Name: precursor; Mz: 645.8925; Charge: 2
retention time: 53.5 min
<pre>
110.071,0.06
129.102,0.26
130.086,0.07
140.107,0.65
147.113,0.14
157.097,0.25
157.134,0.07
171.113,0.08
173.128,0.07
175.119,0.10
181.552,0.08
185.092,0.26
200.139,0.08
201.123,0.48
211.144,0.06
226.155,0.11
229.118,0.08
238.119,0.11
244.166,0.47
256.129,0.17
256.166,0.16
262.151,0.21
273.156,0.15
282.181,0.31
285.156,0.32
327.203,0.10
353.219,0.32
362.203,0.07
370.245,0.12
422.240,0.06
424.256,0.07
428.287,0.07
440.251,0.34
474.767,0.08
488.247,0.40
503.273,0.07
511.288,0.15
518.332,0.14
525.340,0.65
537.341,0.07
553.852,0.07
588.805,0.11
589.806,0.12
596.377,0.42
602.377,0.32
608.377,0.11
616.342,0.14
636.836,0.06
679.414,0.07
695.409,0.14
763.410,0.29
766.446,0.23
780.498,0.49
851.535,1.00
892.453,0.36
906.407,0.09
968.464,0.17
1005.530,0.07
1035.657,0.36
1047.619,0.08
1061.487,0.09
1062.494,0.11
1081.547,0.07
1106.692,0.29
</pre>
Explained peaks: no assignments
Best candidate: no peptide assigned
Neutral mass: 1289.770 Da

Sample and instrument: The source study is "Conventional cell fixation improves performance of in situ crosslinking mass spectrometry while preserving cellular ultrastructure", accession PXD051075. Species in the dataset: Escherichia coli and Homo sapiens. Conditions of this sample: strain: A549; material: cells; treatment: 4% formaldehyde fixation; dose: 1 mM labeling reagent; time: 30 min labeling; medium: Ham's F-12K with 10% FBS. The proteins had been digested by trypsin. The fragmentation method was HCD, and the measurements were made on Orbitrap Eclipse.